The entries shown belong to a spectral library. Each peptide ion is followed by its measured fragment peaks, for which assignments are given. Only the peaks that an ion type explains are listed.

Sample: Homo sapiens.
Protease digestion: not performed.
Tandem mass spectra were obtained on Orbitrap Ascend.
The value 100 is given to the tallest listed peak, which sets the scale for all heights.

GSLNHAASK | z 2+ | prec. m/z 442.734
- (110.071; 52) H immonium
- (129.102; 100) y1-H2O
- (130.086; 36) y1-NH3
- (147.113; 18) y1
- (216.134; 10) y2-H2O
- (234.145; 19) y2
- (240.135; 11) b3-H2O
- (258.145; 9) b3
- (305.184; 10) y3
- (376.219; 17) y4
- (405.219; 12) y8-H2O++
- (414.223; 13) y8++
- (433.727; 11) p-H2O++
- (491.239; 10) b5-H2O
- (513.282; 16) y5
- (627.324; 33) y6
- (651.319; 17) b7
- (740.407; 18) y7
Chance of being right: 0.99